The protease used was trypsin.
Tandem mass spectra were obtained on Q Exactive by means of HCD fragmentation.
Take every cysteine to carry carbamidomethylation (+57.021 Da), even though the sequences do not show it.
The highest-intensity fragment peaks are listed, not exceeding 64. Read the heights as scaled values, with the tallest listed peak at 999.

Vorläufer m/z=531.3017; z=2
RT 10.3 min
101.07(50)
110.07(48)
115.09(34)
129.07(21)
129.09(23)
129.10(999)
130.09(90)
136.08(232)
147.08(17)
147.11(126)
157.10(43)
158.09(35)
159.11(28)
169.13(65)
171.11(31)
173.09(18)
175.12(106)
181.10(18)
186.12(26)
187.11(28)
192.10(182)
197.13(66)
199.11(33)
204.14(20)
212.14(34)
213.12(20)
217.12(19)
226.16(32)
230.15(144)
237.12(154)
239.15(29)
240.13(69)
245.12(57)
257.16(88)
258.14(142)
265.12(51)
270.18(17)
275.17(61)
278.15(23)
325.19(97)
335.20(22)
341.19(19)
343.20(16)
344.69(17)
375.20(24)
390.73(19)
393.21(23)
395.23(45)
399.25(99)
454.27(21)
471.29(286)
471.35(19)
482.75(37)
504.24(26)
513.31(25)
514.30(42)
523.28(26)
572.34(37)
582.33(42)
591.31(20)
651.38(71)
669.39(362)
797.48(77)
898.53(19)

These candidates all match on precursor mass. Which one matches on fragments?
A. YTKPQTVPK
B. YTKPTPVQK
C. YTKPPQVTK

Answer: B

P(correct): 0.99
Fragment ions:
101.07  immonium Q
129.10  y1-18
130.09  y1-17
136.08  immonium Y
147.11  y1
169.13  PV-28 internal
171.11  PT-28 internal
181.10  PT-18 internal
197.13  PV internal
199.11  PT internal
212.14  TK-18 internal
226.16  KP internal
230.15  TK internal
237.12  a2
257.16  y2-18
258.14  y2-17
265.12  b2
275.17  y2
325.19  PVQ internal
335.20  y6(2+)
344.69  b6(2+)
375.20  b3-18
390.73  y7-17(2+)
393.21  b3
395.23  PTPV internal
399.25  y7(2+)
454.27  y4-17
471.29  y4
523.28  PTPVQ internal
572.34  y5
591.31  b5
651.38  y6-18
669.39  y6
797.48  y7
898.53  y8